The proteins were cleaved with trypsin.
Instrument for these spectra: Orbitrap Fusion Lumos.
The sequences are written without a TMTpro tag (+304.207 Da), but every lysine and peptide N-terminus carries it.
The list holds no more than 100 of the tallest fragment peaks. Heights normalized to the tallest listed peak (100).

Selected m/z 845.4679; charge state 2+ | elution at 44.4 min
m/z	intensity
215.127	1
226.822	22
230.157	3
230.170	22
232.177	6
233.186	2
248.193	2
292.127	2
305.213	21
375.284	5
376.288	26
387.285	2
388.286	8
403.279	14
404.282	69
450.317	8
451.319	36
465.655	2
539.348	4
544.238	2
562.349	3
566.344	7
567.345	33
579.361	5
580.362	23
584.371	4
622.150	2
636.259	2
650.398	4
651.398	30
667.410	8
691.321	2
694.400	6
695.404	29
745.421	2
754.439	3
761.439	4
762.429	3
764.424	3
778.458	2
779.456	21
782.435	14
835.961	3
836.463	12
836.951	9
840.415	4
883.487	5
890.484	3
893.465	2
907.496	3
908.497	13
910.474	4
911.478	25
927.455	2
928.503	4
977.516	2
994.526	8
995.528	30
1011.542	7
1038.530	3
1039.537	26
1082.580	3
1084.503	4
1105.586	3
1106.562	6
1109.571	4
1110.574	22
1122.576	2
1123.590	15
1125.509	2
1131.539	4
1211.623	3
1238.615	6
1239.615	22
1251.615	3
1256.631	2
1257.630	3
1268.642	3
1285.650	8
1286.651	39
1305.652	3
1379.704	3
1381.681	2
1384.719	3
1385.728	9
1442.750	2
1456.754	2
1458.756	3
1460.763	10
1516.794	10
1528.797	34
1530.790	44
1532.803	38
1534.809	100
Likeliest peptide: VYQSEQAEK (prob. 99%)
Mass error: -1.1 ppm
Intensity explained: 55%
Bonds covered: 8 of 8
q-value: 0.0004
Residues whose order the peaks leave open: none
Marked peaks:
292.127,internal YQ
305.213,cleaved tag
376.288,a1
404.282,b1
451.319,y1
539.348,a2
562.349,y2-H2O
567.345,b2
580.362,y2
651.398,y3
667.410,a3
695.404,b3
754.439,a4
761.439,y4-H2O
762.429,y4-NH3
764.424,b4-H2O
779.456,y4
782.435,b4
836.463,precursor-H2O++
836.951,precursor-NH3++
883.487,a5
890.484,y5-H2O
893.465,b5-H2O
908.497,y5
911.478,b5
977.516,y6-H2O
995.528,y6
1011.542,a6
1039.537,b6
1082.580,a7
1105.586,y7-H2O
1106.562,y7-NH3
1110.574,b7
1123.590,y7
1211.623,a8
1239.615,b8
1268.642,y8-H2O
1286.651,y8